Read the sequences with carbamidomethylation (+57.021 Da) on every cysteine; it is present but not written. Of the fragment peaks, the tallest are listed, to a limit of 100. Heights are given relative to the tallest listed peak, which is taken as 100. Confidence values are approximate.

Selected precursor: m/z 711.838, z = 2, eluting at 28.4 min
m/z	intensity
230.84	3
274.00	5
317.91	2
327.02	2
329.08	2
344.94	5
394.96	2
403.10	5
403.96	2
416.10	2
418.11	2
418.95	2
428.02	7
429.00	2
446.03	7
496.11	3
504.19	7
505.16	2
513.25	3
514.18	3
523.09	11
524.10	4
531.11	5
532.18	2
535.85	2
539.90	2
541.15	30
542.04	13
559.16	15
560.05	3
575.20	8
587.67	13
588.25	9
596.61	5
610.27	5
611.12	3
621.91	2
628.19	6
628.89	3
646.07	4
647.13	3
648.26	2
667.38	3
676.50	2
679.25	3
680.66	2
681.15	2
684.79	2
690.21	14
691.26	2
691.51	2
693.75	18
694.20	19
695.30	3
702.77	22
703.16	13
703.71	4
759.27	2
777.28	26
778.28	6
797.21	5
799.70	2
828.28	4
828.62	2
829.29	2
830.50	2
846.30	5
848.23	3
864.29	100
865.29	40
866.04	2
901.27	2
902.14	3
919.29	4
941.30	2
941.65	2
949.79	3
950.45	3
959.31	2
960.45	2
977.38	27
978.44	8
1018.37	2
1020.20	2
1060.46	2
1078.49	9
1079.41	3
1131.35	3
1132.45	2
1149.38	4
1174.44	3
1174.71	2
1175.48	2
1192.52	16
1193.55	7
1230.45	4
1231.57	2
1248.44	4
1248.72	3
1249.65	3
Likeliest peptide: TENTLSSDATEVR - 0.99
Explained intensity: 67%
Annotated peaks:
274.00	y2 +VR
403.10	y3 +E
504.19	y4 +T
575.20	y5 +A
690.21	y6 +D
777.28	y7 +S
864.29	y8 +S
977.38	y9 +L
1078.49	y10 +T
1192.52	y11 +N
344.94	b3 +TEN
446.03	b4 +T
559.16	b5 +L
848.23	b8 +SSD
919.29	b9 +A
1149.38	b11 +TE
1248.44	b12 +V
846.30	y8-H2O
959.31	y9-H2O
1174.44	y11-H2O
587.67	y11-H2O 2+
428.02	b4-H2O
541.15	b5-H2O
628.19	b6-H2O
1131.35	b11-H2O
1230.45	b12-H2O
702.77	prec-H2O 2+
403.96	y3 isotope
505.16	y4 isotope
542.04	b5-H2O isotope
560.05	b5 isotope
691.26	y6 isotope
778.28	y7 isotope
865.29	y8 isotope
978.44	y9 isotope
1079.41	y10 isotope
1193.55	y11 isotope
1231.57	b12-H2O isotope

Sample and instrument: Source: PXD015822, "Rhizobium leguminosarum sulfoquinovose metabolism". In terms of species, the sample is from Rhizobium cf. leguminosarum. The study examines how Rhizobium leguminosarum metabolises sulfoquinovose by comparing whole-cell proteomes of cultures grown with and without sulfoquinovose. Five biological replicates per growth condition were analysed by label-free quantification. Recorded for this sample: material: whole cell lysate; treatment: sulfoquinovose. Protease: trypsin. MS/MS on LTQ Orbitrap Elite, fragmentation by CID. Fragment masses are of low resolution, good to about 0.5 m/z.